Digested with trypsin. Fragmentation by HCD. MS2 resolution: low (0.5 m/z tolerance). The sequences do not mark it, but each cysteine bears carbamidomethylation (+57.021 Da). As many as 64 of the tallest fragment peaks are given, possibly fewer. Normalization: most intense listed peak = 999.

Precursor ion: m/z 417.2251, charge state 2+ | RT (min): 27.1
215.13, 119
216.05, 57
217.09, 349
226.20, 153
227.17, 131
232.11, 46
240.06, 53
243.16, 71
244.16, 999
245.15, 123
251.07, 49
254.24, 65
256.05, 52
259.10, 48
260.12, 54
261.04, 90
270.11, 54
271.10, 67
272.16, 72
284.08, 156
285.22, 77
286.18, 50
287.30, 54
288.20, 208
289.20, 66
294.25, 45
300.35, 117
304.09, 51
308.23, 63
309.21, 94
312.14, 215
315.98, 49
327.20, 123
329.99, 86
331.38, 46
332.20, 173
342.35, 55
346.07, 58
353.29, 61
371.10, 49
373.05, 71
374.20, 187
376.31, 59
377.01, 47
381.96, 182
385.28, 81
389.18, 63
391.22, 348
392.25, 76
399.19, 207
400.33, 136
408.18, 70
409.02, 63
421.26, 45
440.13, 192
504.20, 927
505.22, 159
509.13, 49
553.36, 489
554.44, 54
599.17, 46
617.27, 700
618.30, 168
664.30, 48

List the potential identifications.
- DTLLM(+15.99)PK - 95%

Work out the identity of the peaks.
m/z 244.16: y2
m/z 391.22: y3
m/z 504.20: y4
m/z 617.27: y5
m/z 309.21: y5(2+)
m/z 217.09: b2
m/z 226.20: y2-18
m/z 374.20: y3-17
m/z 312.14: b3-18
m/z 392.25: y3 iso1
m/z 505.22: y4 iso1
m/z 618.30: y5 iso1

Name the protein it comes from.
Isoleucine--tRNA ligase (ileS, Q45477), residues 5 to 11.